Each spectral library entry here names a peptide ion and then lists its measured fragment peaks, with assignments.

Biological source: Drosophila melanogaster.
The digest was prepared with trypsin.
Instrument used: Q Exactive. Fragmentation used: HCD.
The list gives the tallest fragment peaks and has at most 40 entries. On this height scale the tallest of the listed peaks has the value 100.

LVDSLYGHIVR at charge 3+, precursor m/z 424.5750
110.071 18 immonium H
120.081 16
129.102 11
136.076 45 immonium Y
147.113 10
162.091 20
173.128 21 int. SL-CO
175.071 17 int. DS-CO
175.119 41 y1
185.165 100 a2
187.107 7 int. VD-CO
192.102 10
195.087 11 int. GH
201.123 8 int. SL
203.066 20 int. DS
213.160 15 b2
215.102 12 int. VD
249.159 10
262.668 15 y4²⁺
270.145 7
274.187 15 y2
291.179 14 y5²⁺
298.140 28
302.134 10 int. VDS
308.171 10 int. GHI
358.151 12 int. YGH
372.711 26 y6²⁺
387.198 23
387.271 18 y3
429.252 9 y7²⁺
471.235 7 int. LYGH
472.769 7 y8²⁺
524.330 19 y4
530.281 9 y9²⁺
543.288 28
581.351 90 y5
630.320 23
744.414 99 y6
857.496 16 y7
944.531 10 y8
Estimated probability: 99%

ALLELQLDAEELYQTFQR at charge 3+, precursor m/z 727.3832
101.071 14 immonium Q
102.055 32 immonium E
120.081 37 immonium F
130.065 8
136.076 100 immonium Y
157.133 30 a2
159.091 36
165.054 13
175.119 31 y1
182.081 21
185.128 31 b2
201.087 9 int. AE
215.139 9 int. LE-CO
242.150 13 int. LQ
243.133 24 int. LE
259.092 9 int. EE
280.169 14
286.151 8 y2-NH3
292.129 12 int. YQ
298.212 15 b3
303.177 13 y2
351.133 15
353.181 10
356.217 10 int. LLE
427.254 20 b4
447.158 10
450.246 25 y3
540.339 11 b5
551.293 61 y4
572.279 11
661.342 10 y5-H2O
662.326 18 y5-NH3
668.396 11 b6
679.351 65 y5
781.490 8
825.391 8 y6-NH3
842.415 88 y6
896.515 9 b8
955.502 24 y7
1084.539 18 y8
Estimated probability: 99%

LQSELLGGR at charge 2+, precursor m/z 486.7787
101.071 5 immonium Q
110.071 4
120.081 6
129.102 9
131.118 39
136.076 14
147.113 5
157.134 21
158.092 5 y1-NH3
175.119 14 y1
185.128 24
197.128 5
199.180 13 int. LL-CO
208.097 9
215.139 6
217.081 7 int. SE
225.123 15 b2-NH3
227.175 4 int. LL
242.150 22 b2
244.165 4
289.162 19 y3
303.177 12
330.165 9 int. SEL
341.219 7 int. LLGG
385.217 4 y4-NH3
402.246 20 y4
412.223 5
421.229 12 y8-H2O²⁺
432.219 6
438.271 10
515.329 18 y5
561.262 25
644.372 13 y6
674.346 34
713.387 4 y7-H2O
731.404 100 y7
787.429 23
842.437 17 y8-NH3
858.469 8
859.469 11 y8
Estimated probability: 99%

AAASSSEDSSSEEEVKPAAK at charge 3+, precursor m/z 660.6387
102.055 22 immonium E
110.071 53
115.087 80 a2
120.159 15
120.186 24
129.102 39 y1-H2O
130.086 12 y1-NH3
131.081 15 int. AS-CO
136.075 33
143.082 100 b2
147.077 12 int. SS-CO
147.113 17 y1
159.076 19 int. AS
169.097 22 int. PA
175.071 20 int. SS
203.066 12 int. DS
214.118 30 b3
218.150 16 y2
228.098 12
283.140 20 b4-H2O
386.239 92 y4
480.531 14
480.614 24
480.728 18
480.790 19
514.333 21 y5
547.279 17
587.799 15 y11²⁺
613.400 19 y6
631.812 15
677.300 15
688.831 21 y13²⁺
705.353 15
768.449 15
792.380 15
796.863 24 y15²⁺
871.493 16 y8
883.905 13 y17²⁺
884.404 18 y17²⁺ iso1
1088.562 12
Estimated probability: 99%

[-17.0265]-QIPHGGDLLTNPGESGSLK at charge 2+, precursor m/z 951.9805
110.072 26 immonium H
120.081 14
129.102 35 y1-H2O
130.087 19 y1-NH3
136.076 23
143.081 18
147.113 35 y1
159.092 19
159.112 16
187.108 18
204.135 14
207.125 34 int. PH-CO
217.082 16 int. ES
235.119 34 int. PH
284.124 16 int. PGE
315.202 14
385.171 16
431.240 27 a4
459.235 39 b4
464.188 13 int. PHGGD
491.282 36 y5
516.260 19 b5
688.304 49 b7
756.392 13 y8-H2O
774.398 100 y8
791.406 15
796.388 30
801.388 37 b8
830.918 16 y17-H2O²⁺
839.924 35 y17²⁺
888.438 33 y9
905.442 15
914.474 27 b9
989.491 33 y10
997.520 17
1102.575 21 y11
1129.566 46 b11
1215.649 16 y12
1387.692 13
1444.727 38 y15
Estimated probability: 99%

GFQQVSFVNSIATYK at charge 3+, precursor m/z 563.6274
101.071 14 immonium Q
110.071 9
120.081 100 immonium F
129.102 20 y1-H2O
130.086 6 y1-NH3
131.118 6
136.076 38 immonium Y
147.113 15 y1
159.092 9
173.128 5
175.119 5
177.102 22 a2
182.081 6
185.165 14
187.108 43 int. VS
187.144 8
205.097 7 b2
207.113 11 int. SF-CO
213.160 8
215.103 22
215.138 11
235.107 6 int. SF
240.097 7
242.150 6
244.165 26
257.124 8 int. QQ
267.149 12
310.177 12 y2
355.197 14
411.221 14 y3
482.261 18 y4
587.341 11
595.344 6 y5
613.333 6
682.377 10 y6
700.424 13
779.396 5 y7-NH3
796.420 21 y7
801.471 21
914.555 12
Estimated probability: 99%